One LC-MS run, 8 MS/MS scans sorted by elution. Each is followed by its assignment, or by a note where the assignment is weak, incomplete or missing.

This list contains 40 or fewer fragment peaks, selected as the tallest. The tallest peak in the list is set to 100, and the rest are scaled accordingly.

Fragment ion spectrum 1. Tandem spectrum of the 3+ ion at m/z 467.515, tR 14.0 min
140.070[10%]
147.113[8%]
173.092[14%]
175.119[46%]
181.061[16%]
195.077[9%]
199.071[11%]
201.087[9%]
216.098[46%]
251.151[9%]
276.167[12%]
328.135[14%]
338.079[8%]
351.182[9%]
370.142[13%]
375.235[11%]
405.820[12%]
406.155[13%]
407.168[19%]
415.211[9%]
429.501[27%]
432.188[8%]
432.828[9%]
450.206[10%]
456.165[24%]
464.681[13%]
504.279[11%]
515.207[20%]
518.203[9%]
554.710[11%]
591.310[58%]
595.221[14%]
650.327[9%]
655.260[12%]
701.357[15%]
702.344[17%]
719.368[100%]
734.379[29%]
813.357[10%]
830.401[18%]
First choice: NPC[Carbamidomethyl]TDGTHD[Dehydrated]C[Carbamidomethyl]NK
Posterior probability: 85%
Runners-up: something else 15%
Ion assignments:
mz,ion
147.11,y1
518.20,y4
655.26,y5
328.14,y5^2+
407.17,y7^2+
464.68,y8^2+
515.21,y9^2+
595.22,y10^2+
429.50,y11^3+
370.14,y6-NH3^2+
456.17,y8-NH3^2+
195.08,b2-NH3

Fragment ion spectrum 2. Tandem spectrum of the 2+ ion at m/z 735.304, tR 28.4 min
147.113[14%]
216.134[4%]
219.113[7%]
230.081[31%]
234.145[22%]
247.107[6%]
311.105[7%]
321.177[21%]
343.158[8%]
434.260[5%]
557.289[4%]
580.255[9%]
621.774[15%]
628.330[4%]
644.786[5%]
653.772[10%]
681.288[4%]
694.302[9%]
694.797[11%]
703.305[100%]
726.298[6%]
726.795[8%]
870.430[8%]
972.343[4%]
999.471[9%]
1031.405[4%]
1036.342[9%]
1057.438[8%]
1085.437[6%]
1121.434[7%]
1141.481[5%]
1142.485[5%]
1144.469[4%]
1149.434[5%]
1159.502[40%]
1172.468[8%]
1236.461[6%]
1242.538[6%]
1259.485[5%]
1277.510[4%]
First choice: unknown

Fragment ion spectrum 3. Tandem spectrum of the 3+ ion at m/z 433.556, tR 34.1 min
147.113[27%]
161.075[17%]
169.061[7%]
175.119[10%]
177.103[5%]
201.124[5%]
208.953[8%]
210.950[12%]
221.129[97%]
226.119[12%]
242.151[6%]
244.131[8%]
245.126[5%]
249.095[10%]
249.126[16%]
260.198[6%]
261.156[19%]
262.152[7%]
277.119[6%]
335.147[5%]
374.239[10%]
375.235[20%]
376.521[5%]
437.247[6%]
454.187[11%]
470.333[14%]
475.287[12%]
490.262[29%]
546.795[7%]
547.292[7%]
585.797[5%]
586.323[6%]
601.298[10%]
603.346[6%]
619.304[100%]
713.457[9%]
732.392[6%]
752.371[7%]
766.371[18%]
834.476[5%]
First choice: MQH[Carbamidomethyl]LEQTLNK
Posterior probability: 35%
Runners-up: [Carbamidomethyl]-MQHLEQTLNK 35%; something else 30%
Too few site-determining ions to place the modification firmly.
Ion assignments (best match):
mz,ion
147.11,y1
261.16,y2
374.24,y3
475.29,y4
603.35,y5
732.39,y6
454.19,b3
244.13,y2-NH3
586.32,y5-NH3

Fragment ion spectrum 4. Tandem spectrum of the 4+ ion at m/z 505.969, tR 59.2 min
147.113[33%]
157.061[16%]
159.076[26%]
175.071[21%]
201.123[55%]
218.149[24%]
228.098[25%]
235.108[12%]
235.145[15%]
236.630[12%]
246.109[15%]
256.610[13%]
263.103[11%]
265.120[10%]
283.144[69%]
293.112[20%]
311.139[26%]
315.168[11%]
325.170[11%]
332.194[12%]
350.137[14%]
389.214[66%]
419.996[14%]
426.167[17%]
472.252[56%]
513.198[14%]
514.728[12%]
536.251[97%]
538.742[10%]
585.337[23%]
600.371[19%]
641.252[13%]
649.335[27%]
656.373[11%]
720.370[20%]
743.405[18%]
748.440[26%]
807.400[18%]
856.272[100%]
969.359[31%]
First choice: YFDSFGDLSSASAIM[Oxidation]GNAK and an aluminium ion in place of three protons (+23.958 Da), position not fixed by the fragments
Posterior probability: 90%
Ion assignments:
mz,ion
147.11,y1
218.15,y2
332.19,y3
389.21,y4
536.25,y5
649.34,y6
325.17,y6^2+
720.37,y7
807.40,y8
311.14,b2
426.17,b3
513.20,b4
856.27,b7
969.36,b8
201.12,y2-NH3
315.17,y3-NH3
472.25,y5-CH4SO
585.34,y6-CH4SO
656.37,y7-CH4SO
743.41,y8-CH4SO
283.14,a2
157.06,internal SS-H2O
159.08,internal SA
175.07,internal SS
228.10,internal SSA-H2O
235.11,internal SF
246.11,internal SSA
263.10,internal FD
350.14,internal FDS

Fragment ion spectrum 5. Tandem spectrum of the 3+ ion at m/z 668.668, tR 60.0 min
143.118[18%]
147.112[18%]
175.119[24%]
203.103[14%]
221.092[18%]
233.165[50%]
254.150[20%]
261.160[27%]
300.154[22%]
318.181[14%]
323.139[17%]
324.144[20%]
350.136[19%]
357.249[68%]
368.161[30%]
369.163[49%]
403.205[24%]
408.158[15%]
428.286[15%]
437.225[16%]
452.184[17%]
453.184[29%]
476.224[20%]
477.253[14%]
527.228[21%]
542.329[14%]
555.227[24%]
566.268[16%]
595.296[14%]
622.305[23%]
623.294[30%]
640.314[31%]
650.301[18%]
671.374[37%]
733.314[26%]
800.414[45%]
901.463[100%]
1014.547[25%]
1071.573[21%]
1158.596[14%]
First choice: IFNS[Formyl]GADLSGITEENAPLK
Posterior probability: 60%
Runners-up: [Formyl]-IFNSGADLSGITEENAPLK 10%; something else 30%
Too few site-determining ions to place the modification firmly.
Ion assignments (best match):
mz,ion
147.11,y1
357.25,y3
428.29,y4
542.33,y5
671.37,y6
800.41,y7
901.46,y8
1014.55,y9
1071.57,y10
1158.60,y11
261.16,b2
733.31,b7
233.17,a2
300.15,internal ADL

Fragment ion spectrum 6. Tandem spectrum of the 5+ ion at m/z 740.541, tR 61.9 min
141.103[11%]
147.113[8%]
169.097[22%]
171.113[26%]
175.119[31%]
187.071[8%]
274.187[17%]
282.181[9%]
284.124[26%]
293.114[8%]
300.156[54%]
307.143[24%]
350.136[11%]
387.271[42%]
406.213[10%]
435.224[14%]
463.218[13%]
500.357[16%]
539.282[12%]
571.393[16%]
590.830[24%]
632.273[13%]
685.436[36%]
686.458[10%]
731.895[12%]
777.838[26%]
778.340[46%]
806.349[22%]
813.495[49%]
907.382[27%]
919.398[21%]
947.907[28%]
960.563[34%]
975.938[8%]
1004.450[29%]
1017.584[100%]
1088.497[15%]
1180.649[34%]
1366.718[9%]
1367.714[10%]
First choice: KAH[Carbamidomethyl]C[Carbamidomethyl]LSEVEHDTM[Oxidation]PADLPAIAADFVEDQEVC[Carbamidomethyl]K
Posterior probability: 15%
Runners-up: KAHC[Carbamidomethyl]LSEVEH[Carbamidomethyl]DTM[Oxidation]PADLPAIAADFVEDQEVC[Carbamidomethyl]K 15%; something else 70%
Too few site-determining ions to place the modification firmly.
Ion assignments (best match):
mz,ion
147.11,y1
307.14,y2
406.21,y3
778.34,y6
907.38,y7
806.35,b13^2+
947.91,b16^2+
632.27,b16^3+
1004.45,b17^2+
1088.50,b19^2+
282.18,internal LPA
284.12,internal PAD
300.16,internal ADL
539.28,internal PAIAAD

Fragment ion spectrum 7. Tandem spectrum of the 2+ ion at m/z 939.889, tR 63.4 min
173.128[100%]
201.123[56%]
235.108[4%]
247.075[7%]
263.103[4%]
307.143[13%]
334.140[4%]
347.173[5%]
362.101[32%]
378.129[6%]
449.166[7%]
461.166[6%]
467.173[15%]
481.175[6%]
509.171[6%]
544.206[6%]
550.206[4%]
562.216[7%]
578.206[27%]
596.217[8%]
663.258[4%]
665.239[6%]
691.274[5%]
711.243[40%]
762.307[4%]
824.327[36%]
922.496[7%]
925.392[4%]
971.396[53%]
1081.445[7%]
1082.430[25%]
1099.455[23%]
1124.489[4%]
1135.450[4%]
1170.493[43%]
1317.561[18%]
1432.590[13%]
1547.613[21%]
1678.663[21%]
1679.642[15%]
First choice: TVMDDFAQFLDT[Formyl]C[Carbamidomethyl]C[Carbamidomethyl]K
Posterior probability: 90%
Ion assignments:
mz,ion
307.14,y2
467.17,y3
596.22,y4
711.24,y5
824.33,y6
971.40,y7
1099.46,y8
1170.49,y9
1317.56,y10
1432.59,y11
1547.61,y12
1678.66,y13
201.12,b2
562.22,b5
449.17,y3-H2O
578.21,y4-H2O
1081.45,y8-H2O
1082.43,y8-NH3
544.21,b5-H2O
691.27,b6-H2O
762.31,b7-H2O
173.13,a2
235.11,internal DF-CO
247.08,internal MD
263.10,internal DF
334.14,internal DFA
347.17,internal FAQ
362.10,internal MDD
378.13,internal DDF
509.17,internal MDDF

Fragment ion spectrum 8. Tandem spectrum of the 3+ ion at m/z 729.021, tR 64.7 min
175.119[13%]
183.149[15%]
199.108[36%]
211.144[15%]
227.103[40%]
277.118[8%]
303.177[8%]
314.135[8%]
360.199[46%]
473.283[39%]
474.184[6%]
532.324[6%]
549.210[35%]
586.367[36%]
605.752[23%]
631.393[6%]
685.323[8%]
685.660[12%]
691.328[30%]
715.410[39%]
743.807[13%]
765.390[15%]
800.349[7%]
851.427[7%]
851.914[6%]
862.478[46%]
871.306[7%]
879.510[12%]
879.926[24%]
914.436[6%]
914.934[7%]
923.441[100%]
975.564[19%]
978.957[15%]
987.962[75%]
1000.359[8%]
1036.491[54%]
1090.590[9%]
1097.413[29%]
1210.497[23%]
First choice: IPESGGDNGVFDIFELIGGAR + a sodium ion in place of a proton (+21.982 Da) (site open)
Posterior probability: 90%
Ion assignments:
mz,ion
175.12,y1
303.18,y3
360.20,y4
473.28,y5
586.37,y6
715.41,y7
862.48,y8
975.56,y9
1090.59,y10
879.93,y17^2+
923.44,y18^2+
987.96,y19^2+
1036.49,y20^2+
691.33,y20^3+
211.14,b2
1210.50,b12
914.44,y18-H2O^2+
914.93,y18-NH3^2+
978.96,y19-H2O^2+
183.15,a2
199.11,internal PE-CO
227.10,internal PE
277.12,internal FE
314.14,internal PES

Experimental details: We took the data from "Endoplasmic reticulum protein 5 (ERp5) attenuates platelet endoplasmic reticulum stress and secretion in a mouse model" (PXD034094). The biological source of the sample is Mus musculus. The study asks how loss of the intracellular protein disulphide isomerase ERp5 (Pdia6) affects platelet ER stress and secretion, using mice with a platelet-specific ERp5 knockout (Pf4Cre+/ERp5fl/fl) and wild-type controls. Platelet lysates and thrombin-activated releasates were profiled by label-free proteomics. Sample conditions: genotype: wild type; material: platelet releasate; treatment: thrombin 0.5 U/ml; time: 5 min; sex: male. Proteolysis: trypsin. Spectra were recorded on Q Exactive HF using HCD fragmentation.